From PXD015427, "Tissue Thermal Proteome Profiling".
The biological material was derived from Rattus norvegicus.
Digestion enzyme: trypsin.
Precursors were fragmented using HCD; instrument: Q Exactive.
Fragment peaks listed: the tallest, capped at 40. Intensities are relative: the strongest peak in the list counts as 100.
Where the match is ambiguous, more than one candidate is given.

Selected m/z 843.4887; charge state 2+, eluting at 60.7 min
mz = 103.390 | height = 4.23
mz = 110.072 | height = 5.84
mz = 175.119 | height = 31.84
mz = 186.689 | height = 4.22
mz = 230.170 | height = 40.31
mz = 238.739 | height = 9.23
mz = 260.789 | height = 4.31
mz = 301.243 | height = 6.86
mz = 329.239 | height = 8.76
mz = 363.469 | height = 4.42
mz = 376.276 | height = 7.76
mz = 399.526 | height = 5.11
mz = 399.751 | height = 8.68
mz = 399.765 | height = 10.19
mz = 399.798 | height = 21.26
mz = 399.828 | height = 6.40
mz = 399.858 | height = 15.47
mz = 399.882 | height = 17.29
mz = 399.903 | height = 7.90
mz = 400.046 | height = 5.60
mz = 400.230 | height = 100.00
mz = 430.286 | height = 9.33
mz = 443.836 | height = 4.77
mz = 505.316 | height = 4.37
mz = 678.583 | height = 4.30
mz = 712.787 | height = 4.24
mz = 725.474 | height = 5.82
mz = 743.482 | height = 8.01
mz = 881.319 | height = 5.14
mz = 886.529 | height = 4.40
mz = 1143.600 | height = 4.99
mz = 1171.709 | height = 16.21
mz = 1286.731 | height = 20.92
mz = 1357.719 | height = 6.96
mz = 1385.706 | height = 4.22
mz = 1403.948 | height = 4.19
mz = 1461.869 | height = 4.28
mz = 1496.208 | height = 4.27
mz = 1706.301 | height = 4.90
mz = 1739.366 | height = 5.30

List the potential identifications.
1) [TMT6plex]-VTISLLSLDDPQR [0.99]

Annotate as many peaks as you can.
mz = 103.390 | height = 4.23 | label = unknown
mz = 110.072 | height = 5.84 | label = unknown
mz = 175.119 | height = 31.84 | label = y1+
mz = 186.689 | height = 4.22 | label = unknown
mz = 230.170 | height = 40.31 | label = tag ion
mz = 238.739 | height = 9.23 | label = unknown
mz = 260.789 | height = 4.31 | label = unknown
mz = 301.243 | height = 6.86 | label = a1+
mz = 329.239 | height = 8.76 | label = b1+
mz = 363.469 | height = 4.42 | label = unknown
mz = 376.276 | height = 7.76 | label = unknown
mz = 399.526 | height = 5.11 | label = unknown
mz = 399.751 | height = 8.68 | label = unknown
mz = 399.765 | height = 10.19 | label = unknown
mz = 399.798 | height = 21.26 | label = unknown
mz = 399.828 | height = 6.40 | label = unknown
mz = 399.858 | height = 15.47 | label = unknown
mz = 399.882 | height = 17.29 | label = unknown
mz = 399.903 | height = 7.90 | label = unknown
mz = 400.046 | height = 5.60 | label = unknown
mz = 400.230 | height = 100.00 | label = y3+
mz = 430.286 | height = 9.33 | label = b2+
mz = 443.836 | height = 4.77 | label = unknown
mz = 505.316 | height = 4.37 | label = unknown
mz = 678.583 | height = 4.30 | label = unknown
mz = 712.787 | height = 4.24 | label = unknown
mz = 725.474 | height = 5.82 | label = b5-H2O+
mz = 743.482 | height = 8.01 | label = b5+
mz = 881.319 | height = 5.14 | label = unknown
mz = 886.529 | height = 4.40 | label = unknown
mz = 1143.600 | height = 4.99 | label = y10+
mz = 1171.709 | height = 16.21 | label = b9+
mz = 1286.731 | height = 20.92 | label = b10+
mz = 1357.719 | height = 6.96 | label = y12+
mz = 1385.706 | height = 4.22 | label = unknown
mz = 1403.948 | height = 4.19 | label = unknown
mz = 1461.869 | height = 4.28 | label = unknown
mz = 1496.208 | height = 4.27 | label = unknown
mz = 1706.301 | height = 4.90 | label = unknown
mz = 1739.366 | height = 5.30 | label = unknown

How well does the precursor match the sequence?
The theoretical value, m/z 843.4854, yields a relative error of +3.9 ppm.

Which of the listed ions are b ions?
b1, b2, b5, b9 and b10.

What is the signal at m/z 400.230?
m/z: 400.230 | Ion: y3+ | Description: the last 3 residues (PQR), charge 1+